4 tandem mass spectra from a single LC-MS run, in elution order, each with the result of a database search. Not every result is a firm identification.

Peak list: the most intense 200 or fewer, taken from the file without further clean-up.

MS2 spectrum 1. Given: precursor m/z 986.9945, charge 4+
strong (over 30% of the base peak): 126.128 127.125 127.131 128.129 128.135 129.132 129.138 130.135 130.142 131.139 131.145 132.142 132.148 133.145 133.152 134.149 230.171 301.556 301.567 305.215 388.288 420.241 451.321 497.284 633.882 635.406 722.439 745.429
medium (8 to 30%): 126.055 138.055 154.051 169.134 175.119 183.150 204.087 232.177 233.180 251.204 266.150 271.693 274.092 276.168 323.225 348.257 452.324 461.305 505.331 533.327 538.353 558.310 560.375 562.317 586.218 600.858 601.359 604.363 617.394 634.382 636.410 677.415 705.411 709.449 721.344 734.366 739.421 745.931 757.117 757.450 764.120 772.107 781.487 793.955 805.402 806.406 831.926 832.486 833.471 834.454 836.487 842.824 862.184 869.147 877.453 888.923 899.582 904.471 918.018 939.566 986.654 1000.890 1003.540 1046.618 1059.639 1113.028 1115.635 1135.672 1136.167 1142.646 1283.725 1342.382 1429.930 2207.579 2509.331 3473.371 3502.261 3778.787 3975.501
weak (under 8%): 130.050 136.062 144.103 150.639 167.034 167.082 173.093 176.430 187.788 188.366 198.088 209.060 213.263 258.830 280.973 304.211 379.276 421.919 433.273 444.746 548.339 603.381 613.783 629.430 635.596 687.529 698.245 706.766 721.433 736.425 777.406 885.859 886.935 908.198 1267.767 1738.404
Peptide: [TMTpro]-DIATEK[TMTpro]PGS[Phospho]PVK[TMTpro]S[Phospho]T[Phospho]PAS[Phospho]PVQSPSK[TMTpro] - probable
What each peak is: 451.32 y1+, 538.35 y2+, 635.41 y3+, 722.44 y4+, 1046.62 y7+, 721.34 y13+++, 420.24 b1+, 533.33 b2+, 604.36 b3+, 705.41 b4+, 834.45 b5+, 633.88 b6++, 739.42 b12+++, 617.39 y3-H2O+, 832.49 y5-H2O+, 833.47 y5-NH3+, 1115.64 y8-H3PO4+, 1283.73 y10-H3PO4+, 745.43 b9-H3PO4++, 793.96 b10-H3PO4++, 1059.64 b12-H3PO4++, 505.33 a2+, 677.42 a4+, 629.43 internal PVK[TMTpro], 305.22 tag ion, 126.13 reporter, 127.13 reporter, 127.13 reporter, 128.13 reporter, 128.14 reporter, 129.13 reporter, 129.14 reporter, 130.14 reporter, 130.14 reporter, 131.14 reporter, 131.15 reporter, 132.14 reporter, 132.15 reporter, 133.15 reporter, 133.15 reporter, 134.15 reporter, 452.32 y1+ isotope, 634.38 b6++ isotope, 636.41 y3+ isotope, 745.93 b9-H3PO4++ isotope

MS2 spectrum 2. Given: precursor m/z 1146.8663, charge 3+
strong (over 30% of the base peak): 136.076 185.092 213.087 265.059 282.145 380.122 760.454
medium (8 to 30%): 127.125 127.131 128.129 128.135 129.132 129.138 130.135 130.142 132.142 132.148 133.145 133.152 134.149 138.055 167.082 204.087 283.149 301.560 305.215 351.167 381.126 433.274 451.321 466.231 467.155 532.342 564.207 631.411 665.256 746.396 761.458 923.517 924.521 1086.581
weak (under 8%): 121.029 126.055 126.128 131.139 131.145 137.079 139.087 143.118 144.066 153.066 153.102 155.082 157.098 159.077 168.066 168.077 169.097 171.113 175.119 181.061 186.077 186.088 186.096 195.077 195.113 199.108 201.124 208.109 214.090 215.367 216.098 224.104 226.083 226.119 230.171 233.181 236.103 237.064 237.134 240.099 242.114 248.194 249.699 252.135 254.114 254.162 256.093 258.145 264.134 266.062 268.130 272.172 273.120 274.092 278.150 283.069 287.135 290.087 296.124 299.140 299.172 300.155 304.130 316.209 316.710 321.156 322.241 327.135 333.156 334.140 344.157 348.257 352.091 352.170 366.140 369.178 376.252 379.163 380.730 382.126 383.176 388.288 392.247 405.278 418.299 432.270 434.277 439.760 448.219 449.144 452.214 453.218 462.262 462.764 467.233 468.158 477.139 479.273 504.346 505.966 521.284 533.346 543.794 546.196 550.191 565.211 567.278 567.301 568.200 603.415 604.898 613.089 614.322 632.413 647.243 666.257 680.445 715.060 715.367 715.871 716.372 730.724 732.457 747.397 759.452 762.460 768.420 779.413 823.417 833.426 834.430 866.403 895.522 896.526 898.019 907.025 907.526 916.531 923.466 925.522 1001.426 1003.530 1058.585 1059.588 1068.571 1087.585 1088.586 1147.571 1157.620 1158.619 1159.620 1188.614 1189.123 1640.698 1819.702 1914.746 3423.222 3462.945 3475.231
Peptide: [TMTpro]-QVVEYYASQGIS[Phospho]PGAPRPSTPAMTPSPS[Phospho]P with an M+2 precursor - uncertain / [TMTpro]-QVVEYYASQGISPGAPRPST[Phospho]PAMTPSPS[Phospho]P with an M+2 precursor - outside chance / [TMTpro]-QVVEYYASQGISPGAPRPS[Phospho]TPAMTPSPS[Phospho]P with an M+2 precursor - outside chance
What each peak is for the leading candidate: 283.07 y2+, 380.12 y3+, 467.16 y4+, 564.21 y5+, 665.26 y6+, 433.27 b1+, 532.34 b2+, 631.41 b3+, 760.45 b4+, 923.52 b5+, 1086.58 b6+, 1157.62 b7+, 185.09 y2-H3PO4+, 265.06 y2-H2O+, 282.15 y3-H3PO4+, 369.18 y4-H3PO4+, 449.14 y4-H2O+, 466.23 y5-H3PO4+, 546.20 y5-H2O+, 567.28 y6-H3PO4+, 647.24 y6-H2O+, 866.40 y9-H3PO4+, 1068.57 b6-H2O+, 405.28 a1+, 504.35 a2+, 603.42 a3+, 732.46 a4+, 895.52 a5+, 1058.59 a6+, 143.12 internal GI-CO, 155.08 internal PG, 159.08 internal AS, 169.10 internal AP, 171.11 internal GI, 186.09 internal QG, 199.11 internal TP, 216.10 internal SQ, 226.12 internal PGA, 254.16 internal PR, 273.12 internal SQG, 287.14 internal ASQ, 299.14 internal YY-CO, 299.17 internal QGI, 327.14 internal YY, 344.16 internal ASQG, 352.09 internal SPS[Phospho], 479.27 internal PGAPR, 136.08 Imm-Y, 305.22 tag ion, 126.13 reporter, 127.13 reporter, 127.13 reporter, 128.13 reporter, 128.14 reporter, 129.13 reporter, 129.14 reporter, 130.14 reporter, 130.14 reporter, 131.14 reporter, 131.15 reporter, 132.14 reporter, 132.15 reporter, 133.15 reporter, 133.15 reporter, 134.15 reporter, 137.08 Imm-Y isotope, 186.10 y2-H3PO4+ isotope, 266.06 y2-H2O+ isotope, 283.15 y3-H3PO4+ isotope, 381.13 y3+ isotope, 382.13 y3+ 2nd isotope, 434.28 b1+ isotope, 467.23 y5-H3PO4+ isotope, 468.16 y4+ isotope, 533.35 b2+ isotope, 565.21 y5+ isotope, 632.41 b3+ isotope, 666.26 y6+ isotope, 761.46 b4+ isotope, 762.46 b4+ 2nd isotope, 896.53 a5+ isotope, 924.52 b5+ isotope, 925.52 b5+ 2nd isotope, 1059.59 a6+ isotope, 1087.59 b6+ isotope, 1088.59 b6+ 2nd isotope, 1158.62 b7+ isotope, 1159.62 b7+ 2nd isotope

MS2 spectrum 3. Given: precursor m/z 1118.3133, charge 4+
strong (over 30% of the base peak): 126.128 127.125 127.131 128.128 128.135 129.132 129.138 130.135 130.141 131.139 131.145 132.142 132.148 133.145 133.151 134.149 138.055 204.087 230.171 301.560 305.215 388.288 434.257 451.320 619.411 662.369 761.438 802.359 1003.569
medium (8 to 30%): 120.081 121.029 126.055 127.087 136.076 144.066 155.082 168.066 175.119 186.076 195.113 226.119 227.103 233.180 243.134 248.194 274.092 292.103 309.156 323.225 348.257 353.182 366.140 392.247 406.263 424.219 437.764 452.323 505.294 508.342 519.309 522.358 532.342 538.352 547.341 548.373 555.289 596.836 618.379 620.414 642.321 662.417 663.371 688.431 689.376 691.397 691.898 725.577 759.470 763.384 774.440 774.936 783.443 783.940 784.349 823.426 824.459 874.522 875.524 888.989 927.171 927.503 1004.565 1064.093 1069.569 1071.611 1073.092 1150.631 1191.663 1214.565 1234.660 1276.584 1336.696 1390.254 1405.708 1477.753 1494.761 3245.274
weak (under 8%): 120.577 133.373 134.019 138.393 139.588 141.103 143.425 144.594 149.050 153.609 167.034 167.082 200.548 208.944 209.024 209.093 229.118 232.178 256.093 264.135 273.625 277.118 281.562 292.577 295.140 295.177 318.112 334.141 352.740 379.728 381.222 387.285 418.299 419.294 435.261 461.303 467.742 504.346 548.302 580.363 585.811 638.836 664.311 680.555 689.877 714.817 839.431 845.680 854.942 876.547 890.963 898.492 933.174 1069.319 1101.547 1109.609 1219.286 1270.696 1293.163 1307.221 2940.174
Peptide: [TMTpro]-EIDVLEFGESAPAASK[TMTpro]ENSAAPS[Phospho]PGRPQSAS[Phospho]PAK[TMTpro] with an M+2 precursor - uncertain / [TMTpro]-EIDVLEFGESAPAASK[TMTpro]ENS[Phospho]AAPSPGRPQSAS[Phospho]PAK[TMTpro] with an M+2 precursor - outside chance / [TMTpro]-EIDVLEFGESAPAAS[Phospho]K[TMTpro]ENSAAPSPGRPQSAS[Phospho]PAK[TMTpro] with an M+2 precursor - outside chance
What each peak is for the leading candidate: 451.32 y1+, 522.36 y2+, 619.41 y3+, 434.26 b1+, 547.34 b2+, 662.37 b3+, 761.44 b4+, 874.52 b5+, 1003.57 b6+, 1150.63 b7+, 1336.70 b9+, 1494.76 b11+, 504.35 y2-H2O+, 688.43 y4-H3PO4+, 759.47 y5-H3PO4+, 839.43 y5-H2O+, 1071.61 y8-H3PO4+, 691.40 y11-H3PO4++, 823.43 y13-H3PO4++, 1405.71 b10-H2O+, 406.26 a1+, 334.14 internal EFG, 662.42 internal AASK[TMTpro], 120.08 Imm-F, 305.22 tag ion, 126.13 reporter, 127.13 reporter, 127.13 reporter, 128.13 reporter, 128.14 reporter, 129.13 reporter, 129.14 reporter, 130.14 reporter, 130.14 reporter, 131.14 reporter, 131.15 reporter, 132.14 reporter, 132.15 reporter, 133.15 reporter, 133.15 reporter, 134.15 reporter, 435.26 b1+ isotope, 452.32 y1+ isotope, 620.41 y3+ isotope, 663.37 b3+ isotope, 691.90 y11-H3PO4++ isotope, 875.52 b5+ isotope, 1004.57 b6+ isotope

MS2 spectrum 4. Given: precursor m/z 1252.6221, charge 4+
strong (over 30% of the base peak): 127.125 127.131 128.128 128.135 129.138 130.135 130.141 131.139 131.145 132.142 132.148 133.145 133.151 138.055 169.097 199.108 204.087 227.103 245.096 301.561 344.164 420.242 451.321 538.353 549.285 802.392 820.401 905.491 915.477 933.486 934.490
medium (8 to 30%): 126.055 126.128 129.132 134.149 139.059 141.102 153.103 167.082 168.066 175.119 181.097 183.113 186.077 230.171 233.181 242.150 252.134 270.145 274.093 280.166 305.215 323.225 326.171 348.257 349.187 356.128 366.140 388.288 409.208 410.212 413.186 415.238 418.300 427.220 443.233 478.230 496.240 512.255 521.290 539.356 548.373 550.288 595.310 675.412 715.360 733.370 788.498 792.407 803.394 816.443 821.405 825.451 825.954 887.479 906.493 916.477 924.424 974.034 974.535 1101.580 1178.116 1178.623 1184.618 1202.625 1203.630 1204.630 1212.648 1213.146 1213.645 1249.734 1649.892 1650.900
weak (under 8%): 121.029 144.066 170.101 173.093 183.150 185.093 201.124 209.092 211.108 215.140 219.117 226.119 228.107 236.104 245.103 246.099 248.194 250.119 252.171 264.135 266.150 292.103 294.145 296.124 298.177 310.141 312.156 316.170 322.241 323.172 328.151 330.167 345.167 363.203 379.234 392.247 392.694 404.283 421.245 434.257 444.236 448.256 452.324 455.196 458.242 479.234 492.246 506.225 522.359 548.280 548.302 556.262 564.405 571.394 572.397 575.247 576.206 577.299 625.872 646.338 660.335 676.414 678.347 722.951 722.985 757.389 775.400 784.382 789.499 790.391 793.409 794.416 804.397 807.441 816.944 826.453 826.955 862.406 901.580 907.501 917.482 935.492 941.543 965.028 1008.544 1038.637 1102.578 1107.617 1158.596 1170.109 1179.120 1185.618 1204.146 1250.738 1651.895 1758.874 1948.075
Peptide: [TMTpro]-DEPSSLPATPEVTEPM[Oxidation]VVSVPSLES[Phospho]PS[Phospho]LPESSPNHILHSK[TMTpro] with an M+2 precursor - outside chance / [TMTpro]-DEPSSLPATPEVTEPM[Oxidation]VVSVPS[Phospho]LES[Phospho]PSLPESSPNHILHSK[TMTpro] with an M+2 precursor - outside chance / [TMTpro]-DEPSSLPATPEVT[Phospho]EPM[Oxidation]VVS[Phospho]VPSLESPSLPESSPNHILHSK[TMTpro] with an M+2 precursor - outside chance / [TMTpro]-DEPSSLPATPEVTEPM[Oxidation]VVSVPS[Phospho]LESPS[Phospho]LPESSPNHILHSK[TMTpro] with an M+2 precursor - outside chance
What each peak is for the leading candidate: 451.32 y1+, 538.35 y2+, 675.41 y3+, 788.50 y4+, 901.58 y5+, 1038.64 y6+, 1249.73 y8+, 1649.89 y12+, 825.45 y12++, 420.24 b1+, 549.29 b2+, 646.34 b3+, 733.37 b4+, 820.40 b5+, 933.49 b6+, 1101.58 b8+, 1202.63 b9+, 816.44 y12-H2O++, 965.03 y15-H3PO4++, 715.36 b4-H2O+, 802.39 b5-H2O+, 915.48 b6-H2O+, 1184.62 b9-H2O+, 392.25 a1+, 521.29 a2+, 792.41 a5+, 905.49 a6+, 252.13 internal PAT-H2O, 270.15 internal PAT, 280.17 internal SLP-H2O, 298.18 internal SLP, 310.14 internal TPE-H2O, 312.16 internal EVT-H2O, 326.17 internal PEV, 328.15 internal TPE, 330.17 internal EVT, 344.16 internal PM[Oxidation]V, 427.22 internal TPEV, 443.23 internal PM[Oxidation]VV, 496.24 internal PATPE, 556.26 internal PEVTE, 595.31 internal PATPEV, 305.22 tag ion, 126.13 reporter, 127.13 reporter, 127.13 reporter, 128.13 reporter, 128.14 reporter, 129.13 reporter, 129.14 reporter, 130.14 reporter, 130.14 reporter, 131.14 reporter, 131.15 reporter, 132.14 reporter, 132.15 reporter, 133.15 reporter, 133.15 reporter, 134.15 reporter, 345.17 internal PM[Oxidation]V isotope, 421.25 b1+ isotope, 444.24 internal PM[Oxidation]VV isotope, 452.32 y1+ isotope, 539.36 y2+ isotope, 550.29 b2+ isotope, 676.41 y3+ isotope, 789.50 y4+ isotope, 793.41 a5+ isotope, 794.42 a5+ 2nd isotope, 803.39 b5-H2O+ isotope, 804.40 b5-H2O+ 2nd isotope, 816.94 y12-H2O++ isotope, 821.41 b5+ isotope, 825.95 y12++ isotope, 826.45 y12++ 2nd isotope, 826.96 y12++ 3rd isotope, 906.49 a6+ isotope, 907.50 a6+ 2nd isotope, 916.48 b6-H2O+ isotope, 917.48 b6-H2O+ 2nd isotope, 934.49 b6+ isotope, 935.49 b6+ 2nd isotope, 1102.58 b8+ isotope, 1185.62 b9-H2O+ isotope, 1203.63 b9+ isotope, 1204.63 b9+ 2nd isotope, 1250.74 y8+ isotope, 1650.90 y12+ isotope, 1651.90 y12+ 2nd isotope

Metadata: Sample organism: Mus musculus. The sample: material: brain. Peptides were generated by digestion with trypsin. Instrument: Q Exactive HF (fragmentation by HCD).